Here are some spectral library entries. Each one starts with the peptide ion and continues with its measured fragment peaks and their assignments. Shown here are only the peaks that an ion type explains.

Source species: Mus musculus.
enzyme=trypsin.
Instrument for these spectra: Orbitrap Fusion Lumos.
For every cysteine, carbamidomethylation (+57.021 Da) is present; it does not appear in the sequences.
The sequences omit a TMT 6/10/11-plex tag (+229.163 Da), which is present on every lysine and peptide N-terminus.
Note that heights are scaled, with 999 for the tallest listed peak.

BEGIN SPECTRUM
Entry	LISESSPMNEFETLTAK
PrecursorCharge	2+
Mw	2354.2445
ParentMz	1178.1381
#m/z height ion
230.17 999 whole tag
343.25 553 b1
315.26 280 a1
376.28 181 y1
456.34 179 b2
672.41 164 b4
759.45 145 b5
846.48 145 b6
447.31 134 y2
548.36 119 y3
543.37 104 b3
644.42 93 y4-NH3
472.19 91 int. PMNE
120.08 85 Imm-F
818.48 69 a6
654.40 67 b4-H2O
828.47 63 b6-H2O
229.10 56 int. PM
731.45 54 a5
661.45 51 y4
762.50 44 y5
525.36 43 b3-H2O
216.10 42 int. NE-CO
343.14 39 int. PMN
201.11 38 int. PM-CO
244.09 37 int. NE
END SPECTRUM
Confidence in the match: almost certain

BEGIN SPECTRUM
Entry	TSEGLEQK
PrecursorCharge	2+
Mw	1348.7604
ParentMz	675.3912
#m/z height ion
230.17 999 whole tag
331.22 203 b1
376.28 159 y1
846.44 107 b6
303.22 93 a1
604.32 87 b4
803.48 82 y5
504.34 80 y2
633.38 79 y3
1019.56 66 y7
547.29 65 b3
717.40 61 b5
689.41 53 a5
418.25 43 b2
519.30 32 a3
END SPECTRUM
Confidence in the match: almost certain

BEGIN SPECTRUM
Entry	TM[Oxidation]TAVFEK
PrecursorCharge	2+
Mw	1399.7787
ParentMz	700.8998
#m/z height ion
230.17 999 whole tag
668.90 730 parent-CH4SO 2+
376.28 404 y1
652.39 210 y3
586.34 186 b4-CH4SO
331.22 185 b1
685.41 175 b5-CH4SO
822.49 155 y5
303.22 131 a1
505.32 105 y2
961.52 95 b7-CH4SO
751.45 87 y4
414.26 81 b2-CH4SO
832.48 78 b6-CH4SO
1006.58 76 y7-CH4SO
923.54 65 y6
120.08 55 Imm-F
650.34 53 b4
END SPECTRUM
Confidence in the match: almost certain